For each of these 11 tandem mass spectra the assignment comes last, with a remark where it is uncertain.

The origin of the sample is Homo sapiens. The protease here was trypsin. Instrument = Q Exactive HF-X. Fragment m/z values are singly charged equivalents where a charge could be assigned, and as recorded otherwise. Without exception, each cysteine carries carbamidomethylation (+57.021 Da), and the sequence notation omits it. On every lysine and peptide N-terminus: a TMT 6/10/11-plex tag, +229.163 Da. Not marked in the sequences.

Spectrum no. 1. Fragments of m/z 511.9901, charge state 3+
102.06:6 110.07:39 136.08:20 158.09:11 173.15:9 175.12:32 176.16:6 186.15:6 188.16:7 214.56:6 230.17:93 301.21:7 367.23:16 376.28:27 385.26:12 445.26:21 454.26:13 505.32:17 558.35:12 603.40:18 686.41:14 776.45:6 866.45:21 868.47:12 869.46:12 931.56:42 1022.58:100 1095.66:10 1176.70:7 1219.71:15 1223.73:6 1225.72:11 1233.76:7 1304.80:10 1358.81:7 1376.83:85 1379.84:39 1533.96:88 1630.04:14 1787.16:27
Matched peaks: tag ion (230.17); b1 (301.21); y1 (376.28); y3 (603.40); b5 (931.56); y7 (1233.76); prec (1533.96)
Candidate: ASKADVQK (good, 90%)
Modifications: only the fixed ones
Calculated mass: 1532.9495 Da
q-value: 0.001
Order not fixed by the main ion series: S2-D5, V6-Q7

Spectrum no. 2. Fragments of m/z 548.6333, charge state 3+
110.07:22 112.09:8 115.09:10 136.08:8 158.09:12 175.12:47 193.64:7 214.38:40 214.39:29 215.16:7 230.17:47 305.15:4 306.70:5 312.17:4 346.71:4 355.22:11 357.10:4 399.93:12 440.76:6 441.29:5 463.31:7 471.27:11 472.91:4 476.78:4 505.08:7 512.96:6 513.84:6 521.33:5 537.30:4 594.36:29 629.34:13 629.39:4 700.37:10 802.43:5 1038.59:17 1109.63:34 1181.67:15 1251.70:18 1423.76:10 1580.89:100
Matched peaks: immonium R-NH3 (112.09); y1-NH3 (158.09); y1 (175.12); b1++ (193.64); tag ion (230.17); b7++ (440.76); y5-CH4SO (471.27); b4-NH3 (594.36); y7-CH4SO (629.34); y8-CH4SO (700.37); b9 (1038.59); b10 (1109.63); b12 (1251.70)
Candidate: RAPGPATASAAAAM[Oxidation]R (good, 90%)
Modifications: oxidation on M14
Calculated mass: 1642.8776 Da
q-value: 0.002
Order not fixed by the main ion series: A2-T7, A8-S9, A13-M14

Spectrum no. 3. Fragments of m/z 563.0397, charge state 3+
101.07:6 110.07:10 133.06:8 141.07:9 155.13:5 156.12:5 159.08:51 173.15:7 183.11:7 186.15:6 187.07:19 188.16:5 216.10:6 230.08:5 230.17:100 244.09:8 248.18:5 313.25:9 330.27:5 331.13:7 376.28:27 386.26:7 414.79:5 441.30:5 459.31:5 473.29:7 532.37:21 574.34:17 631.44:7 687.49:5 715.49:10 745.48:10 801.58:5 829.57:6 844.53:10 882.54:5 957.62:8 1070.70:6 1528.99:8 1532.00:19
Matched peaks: immonium Q (101.07); tag ion (230.17); y1 (376.28); a2 (687.49); b2 (715.49); b3 (844.53); b4 (957.62); b5 (1070.70)
Candidate: QKELLLQK (good, 90%)
Modifications: only the fixed ones
Calculated mass: 1686.1012 Da
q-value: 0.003
Order not fixed by the main ion series: Q1-K2, L6-Q7

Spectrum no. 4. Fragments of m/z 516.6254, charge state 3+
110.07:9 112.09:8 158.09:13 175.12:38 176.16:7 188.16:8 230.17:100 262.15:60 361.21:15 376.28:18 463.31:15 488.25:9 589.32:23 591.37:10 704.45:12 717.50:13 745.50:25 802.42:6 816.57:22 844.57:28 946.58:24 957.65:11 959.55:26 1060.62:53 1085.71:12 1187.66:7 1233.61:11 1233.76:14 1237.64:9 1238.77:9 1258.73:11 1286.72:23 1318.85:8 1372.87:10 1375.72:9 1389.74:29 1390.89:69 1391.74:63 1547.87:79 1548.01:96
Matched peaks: immonium R-NH3 (112.09); y1-NH3 (158.09); y1 (175.12); tag ion (230.17); y2 (262.15); b1 (361.21); y4 (488.25); b3 (589.32); b4 (946.58); y6 (959.55); b5 (1060.62); y8 (1187.66); a7 (1258.73); b7 (1286.72); prec (1547.87)
Candidate: MLDKNPESR (firm, 99%)
Modifications: only the fixed ones
Calculated mass: 1546.8543 Da
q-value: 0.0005
Order not fixed by the main ion series: L2-D3, P6-E7

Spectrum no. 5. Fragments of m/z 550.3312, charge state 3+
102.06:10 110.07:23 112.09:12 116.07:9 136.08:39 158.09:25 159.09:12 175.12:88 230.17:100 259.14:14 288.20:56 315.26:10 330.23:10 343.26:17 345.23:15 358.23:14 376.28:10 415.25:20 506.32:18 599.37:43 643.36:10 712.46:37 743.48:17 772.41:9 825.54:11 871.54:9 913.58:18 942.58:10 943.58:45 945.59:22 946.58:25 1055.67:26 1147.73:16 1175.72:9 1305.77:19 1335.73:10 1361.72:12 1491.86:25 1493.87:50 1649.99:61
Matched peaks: immonium E (102.06); immonium R-NH3 (112.09); y1-NH3 (158.09); immonium W (159.09); y1 (175.12); tag ion (230.17); a1 (315.26); b1 (343.26); y3 (345.23); a6 (1147.73); b6 (1175.72)
Candidate: LKTTSWELGR (good, 90%)
Modifications: only the fixed ones
Calculated mass: 1647.9714 Da
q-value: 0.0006
Order not fixed by the main ion series: K2-W6, L8-G9

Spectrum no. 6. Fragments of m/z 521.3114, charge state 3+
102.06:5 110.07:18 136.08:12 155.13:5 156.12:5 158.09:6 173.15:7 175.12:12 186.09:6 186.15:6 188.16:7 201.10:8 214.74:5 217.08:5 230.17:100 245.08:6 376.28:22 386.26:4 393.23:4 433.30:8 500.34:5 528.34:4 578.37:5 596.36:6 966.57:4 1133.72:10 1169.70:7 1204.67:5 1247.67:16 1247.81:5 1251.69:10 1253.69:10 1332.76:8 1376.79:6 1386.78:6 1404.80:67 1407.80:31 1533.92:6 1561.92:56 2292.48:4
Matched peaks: immonium E (102.06); immonium Y (136.08); tag ion (230.17); y1 (376.28); b1 (393.23); y2 (433.30); y3 (596.36); b4 (966.57); y6 (1169.70); prec (1561.92)
Candidate: YSKEYGK (good, 90%)
Modifications: only the fixed ones
Calculated mass: 1560.9120 Da
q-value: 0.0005
Order not fixed by the main ion series: S2-E4

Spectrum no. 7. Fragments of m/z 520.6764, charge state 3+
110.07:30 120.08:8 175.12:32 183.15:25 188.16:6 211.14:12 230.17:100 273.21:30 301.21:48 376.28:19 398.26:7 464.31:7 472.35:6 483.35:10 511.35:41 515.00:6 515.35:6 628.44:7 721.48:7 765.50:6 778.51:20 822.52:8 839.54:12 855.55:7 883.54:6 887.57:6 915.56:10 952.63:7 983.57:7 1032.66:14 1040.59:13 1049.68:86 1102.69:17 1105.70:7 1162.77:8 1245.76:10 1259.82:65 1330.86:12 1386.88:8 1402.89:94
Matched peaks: immonium H (110.07); y1 (175.12); int(PL-CO) (183.15); int(PL) (211.14); tag ion (230.17); a1 (273.21); b1 (301.21); b2 (398.26); a3 (483.35); b3 (511.35); prec-NH3+++ (515.00); y2-NH3 (515.35); y3-NH3 (628.44); b5 (721.48); y4-NH3 (765.50); b6 (778.51); y5-NH3 (822.52); y5 (839.54); a7 (887.57); b7 (915.56); y6 (952.63); y7-NH3 (1032.66); y7 (1049.68); y8 (1162.77); y9 (1259.82)
Candidate: APLPLGHIKR (firm, 99%)
Modifications: only the fixed ones
Calculated mass: 1559.0077 Da
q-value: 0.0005
Order not fixed by the main ion series: I8-K9

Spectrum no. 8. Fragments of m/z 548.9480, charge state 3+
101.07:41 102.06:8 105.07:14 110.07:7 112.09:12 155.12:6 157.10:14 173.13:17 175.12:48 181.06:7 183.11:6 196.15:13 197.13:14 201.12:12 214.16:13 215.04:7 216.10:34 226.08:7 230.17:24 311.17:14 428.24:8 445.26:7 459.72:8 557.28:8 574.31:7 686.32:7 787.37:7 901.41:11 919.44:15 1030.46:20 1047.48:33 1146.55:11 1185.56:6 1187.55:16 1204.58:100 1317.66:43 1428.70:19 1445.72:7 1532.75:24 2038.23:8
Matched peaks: no assignments
Candidate: unassigned

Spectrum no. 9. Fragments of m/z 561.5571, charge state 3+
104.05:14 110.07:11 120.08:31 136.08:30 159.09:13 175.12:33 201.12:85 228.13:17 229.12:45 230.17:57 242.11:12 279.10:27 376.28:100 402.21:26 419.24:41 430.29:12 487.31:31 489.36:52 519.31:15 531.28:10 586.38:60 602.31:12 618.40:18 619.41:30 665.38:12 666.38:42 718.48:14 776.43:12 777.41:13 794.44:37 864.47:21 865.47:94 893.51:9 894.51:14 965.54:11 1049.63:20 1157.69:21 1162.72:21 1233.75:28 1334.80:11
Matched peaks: no assignments
Candidate: no reliable match

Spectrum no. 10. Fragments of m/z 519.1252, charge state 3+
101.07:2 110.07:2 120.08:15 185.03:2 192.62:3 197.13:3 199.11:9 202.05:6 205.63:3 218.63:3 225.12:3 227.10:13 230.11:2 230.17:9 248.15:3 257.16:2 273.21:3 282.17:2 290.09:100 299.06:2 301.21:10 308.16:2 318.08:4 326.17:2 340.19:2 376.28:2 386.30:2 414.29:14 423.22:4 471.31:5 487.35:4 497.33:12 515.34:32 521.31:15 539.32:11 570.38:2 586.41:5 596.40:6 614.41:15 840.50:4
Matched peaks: no assignments
Candidate: not identified

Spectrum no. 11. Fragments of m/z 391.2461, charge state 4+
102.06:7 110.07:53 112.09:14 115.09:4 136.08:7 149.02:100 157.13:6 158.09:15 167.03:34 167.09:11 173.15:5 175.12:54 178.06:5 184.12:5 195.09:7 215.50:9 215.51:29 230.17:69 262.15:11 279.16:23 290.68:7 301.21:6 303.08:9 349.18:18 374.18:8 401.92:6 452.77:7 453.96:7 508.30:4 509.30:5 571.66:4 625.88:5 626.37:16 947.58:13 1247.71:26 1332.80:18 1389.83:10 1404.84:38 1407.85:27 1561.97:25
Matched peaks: no assignments
Candidate: not identified